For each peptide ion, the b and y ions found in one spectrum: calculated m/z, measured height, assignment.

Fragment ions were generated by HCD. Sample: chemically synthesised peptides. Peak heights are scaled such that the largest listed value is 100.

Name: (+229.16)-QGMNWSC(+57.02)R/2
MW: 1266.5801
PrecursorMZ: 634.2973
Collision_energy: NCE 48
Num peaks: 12
175.119 100 y1
335.150 28 y2
358.229 68 b1
415.250 80 b2
422.182 19 y3
546.291 50 b3
608.261 14 y4
660.334 90 b4
722.304 7 y5
846.413 3 b5
853.344 3 y6
910.366 10 y7

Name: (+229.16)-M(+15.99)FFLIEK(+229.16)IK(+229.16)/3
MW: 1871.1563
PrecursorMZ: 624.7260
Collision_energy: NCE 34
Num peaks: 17
376.276 65 y1
377.206 37 b1
423.812 100 y3^2
488.334 39 y4^2
489.360 31 y2
524.274 14 b2
544.876 46 y5^2
601.418 37 y6^2
671.342 7 b3
674.952 46 y7^2
692.409 27 b7^2
748.486 98 y8^2
784.427 12 b4
846.618 13 y3
897.511 9 b5
975.660 15 y4
1026.553 7 b6

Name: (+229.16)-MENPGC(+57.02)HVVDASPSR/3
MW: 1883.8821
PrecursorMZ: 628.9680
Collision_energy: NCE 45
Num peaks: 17
175.119 23 y1
262.151 1 y2
359.204 12 y3
361.211 21 b1
446.236 6 y4
490.253 48 b2
517.273 64 y5
528.234 3 b7^2
604.296 100 b3
632.300 14 y6
684.816 1 b10^2
701.349 10 b4
731.368 26 y7
758.370 36 b5
830.437 14 y8
918.401 20 b6
967.496 4 y9

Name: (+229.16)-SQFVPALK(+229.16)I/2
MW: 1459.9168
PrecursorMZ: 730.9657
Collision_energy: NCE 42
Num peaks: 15
317.202 31 b1
445.261 69 b2
489.360 30 y2
592.329 100 b3
602.444 17 y3
665.418 5 b8^2
673.481 6 y4
691.398 62 b4
770.534 83 y5
788.450 4 b5
859.488 10 b6
869.602 9 y6
972.572 4 b7
1016.671 3 y7
1144.729 2 y8

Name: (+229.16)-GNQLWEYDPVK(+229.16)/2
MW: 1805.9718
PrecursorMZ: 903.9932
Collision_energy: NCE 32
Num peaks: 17
287.192 3 b1
376.276 26 y1
401.235 5 b2
475.344 2 y2
529.293 16 b3
572.397 100 y3
642.377 19 b4
687.424 6 y4
828.457 10 b5
850.487 6 y5
957.499 12 b6
979.530 5 y6
1120.562 5 b7
1165.609 6 y7
1235.589 38 b8
1278.693 2 y8
1431.711 2 b10

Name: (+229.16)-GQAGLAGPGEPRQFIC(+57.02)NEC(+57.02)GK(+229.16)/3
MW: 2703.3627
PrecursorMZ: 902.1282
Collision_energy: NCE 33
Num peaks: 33
287.192 7 b1
376.276 5 y1
415.250 12 b2
433.297 6 y2
486.287 9 b3
543.309 7 b4
593.328 10 y3
656.393 15 b5
660.865 5 b12^2
722.370 5 y4
724.894 2 b13^2
727.430 16 b6
784.451 13 b7
798.428 2 b14^2
819.408 100 y11^2
836.413 4 y5
854.970 3 b15^2
912.440 2 y13^2
934.986 1 b16^2
938.526 3 b9
960.967 6 y14^2
989.477 10 y15^2
996.444 7 y6
1024.996 8 y16^2
1056.528 4 b18^2
1067.568 29 b10
1081.538 2 y17^2
1110.049 7 y18^2
1136.544 1 b19^2
1145.567 5 y19^2
1209.596 2 y20^2
1256.596 2 y8
1384.655 2 y9

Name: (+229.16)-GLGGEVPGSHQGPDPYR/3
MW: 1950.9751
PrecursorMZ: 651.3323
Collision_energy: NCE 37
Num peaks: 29
175.119 17 y1
287.192 3 b1
338.182 1 y2
400.276 5 b2
435.235 100 y3
457.297 4 b3
485.230 4 y8^2
514.319 10 b4
557.257 1 y10^2
560.801 4 b10^2
605.784 12 y11^2
624.830 6 b11^2
643.361 79 b5
647.315 5 y5
653.341 3 b12^2
655.318 1 y12^2
704.336 27 y6
742.430 45 b6
759.381 8 b14^2
832.395 14 y7
833.403 5 y16^2
839.482 1 b7
896.504 7 b8
969.454 5 y8
983.536 13 b9
1056.486 2 y9
1113.507 6 y10
1120.595 2 b10
1210.560 13 y11

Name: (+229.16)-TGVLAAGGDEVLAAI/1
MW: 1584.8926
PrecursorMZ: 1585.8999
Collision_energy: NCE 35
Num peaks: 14
331.218 18 b1
388.239 43 b2
486.329 4 y5
487.308 100 b3
600.392 99 b4
671.429 100 b5
742.466 42 b6
799.488 22 b7
856.509 10 b8
971.536 55 b9
1100.578 62 b10
1199.647 27 b11
1312.731 15 b12
1383.768 5 b13

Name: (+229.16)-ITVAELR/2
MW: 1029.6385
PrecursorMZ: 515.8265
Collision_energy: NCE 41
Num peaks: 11
175.119 72 y1
288.203 100 y2
343.254 27 b1
417.246 2 y3
444.302 34 b2
488.283 5 y4
543.370 46 b3
587.351 6 y5
614.407 61 b4
688.399 28 y6
743.450 55 b5

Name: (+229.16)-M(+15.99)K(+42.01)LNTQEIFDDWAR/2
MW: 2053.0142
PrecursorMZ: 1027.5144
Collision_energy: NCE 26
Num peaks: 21
175.119 15 y1
246.156 4 y2
377.206 18 b1
432.235 100 y3
547.262 72 y4
566.797 7 b7^2
660.395 15 b3
662.289 9 y5
774.438 12 b4
809.358 14 y6
875.486 7 b5
922.442 15 y7
1003.544 12 b6
1051.484 9 y8
1132.587 12 b7
1245.671 15 b8
1280.591 6 y10
1394.634 17 y11
1507.766 27 b10
1622.793 18 b11
1677.823 5 y13